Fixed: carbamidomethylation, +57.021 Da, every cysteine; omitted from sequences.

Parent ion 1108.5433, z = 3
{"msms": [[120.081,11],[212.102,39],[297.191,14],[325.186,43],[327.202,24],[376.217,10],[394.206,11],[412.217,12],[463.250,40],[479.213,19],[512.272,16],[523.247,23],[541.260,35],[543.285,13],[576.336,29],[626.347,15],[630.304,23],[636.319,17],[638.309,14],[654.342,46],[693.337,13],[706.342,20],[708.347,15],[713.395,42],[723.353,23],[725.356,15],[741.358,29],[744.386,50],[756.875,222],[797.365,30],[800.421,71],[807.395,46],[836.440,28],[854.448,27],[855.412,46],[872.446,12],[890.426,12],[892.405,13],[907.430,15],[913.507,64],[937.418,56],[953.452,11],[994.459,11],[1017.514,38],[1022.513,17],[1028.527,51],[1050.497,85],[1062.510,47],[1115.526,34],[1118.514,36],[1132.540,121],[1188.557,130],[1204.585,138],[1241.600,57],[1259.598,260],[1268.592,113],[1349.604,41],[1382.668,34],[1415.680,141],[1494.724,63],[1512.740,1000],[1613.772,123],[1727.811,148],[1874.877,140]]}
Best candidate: AFPNISELSLYDVFNTPGVACDLSHISTGAK
Confidence: near certain, 99%
Other contenders: -
Modified residues: only the fixed ones | Formula: C148H227N37O48S | Precursor error: -3.0 ppm | Explained intensity: 73% | Bond coverage: 16 of 30 | Observed mass: 3322.608 Da | Order not shown by the fragments: A1-I5, S6-L8, S9-V13, G18-V19, T28-K31
Identified fragments:
376.217  y4
463.250  y5 +S
576.336  y6 +I
713.395  y7 +H
800.421  y8 +S
913.507  y9 +L
1028.527  y10 +D
1188.557  y11 +C
1259.598  y12 +A
630.304  y12^2
1415.680  y14 +GV
708.347  y14^2
1512.740  y15 +P
756.875  y15^2
1613.772  y16 +T
807.395  y16^2
1727.811  y17 +N
1874.877  y18 +F
543.285  b5
872.446  b8 +SEL
1241.600  y12-H2O
1494.724  y15-H2O
1382.668  y26-NH3^2
741.358  b7-H2O
854.448  b8-H2O
855.412  b8-NH3
212.102  internal-PN
325.186  internal-PNI
412.217  internal-PNIS
479.213  internal-SLYD
541.260  internal-PNISE
654.342  internal-PNISEL
120.081  F immonium

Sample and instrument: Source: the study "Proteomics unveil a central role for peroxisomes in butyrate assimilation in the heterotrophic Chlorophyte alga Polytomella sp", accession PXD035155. The sample was prepared from Polytomella sp. SAG 198.80. Total cell proteins stacked in 12% SDS-PAGE, in-gel trypsin digestion; nanoLC-MS/MS on Ultimate 3000 RSLCnano with C18 column (80 min gradient) and Q Exactive HF; label-free MS1 quantification. Digestion enzyme: trypsin. Instrument of acquisition: Q Exactive HF.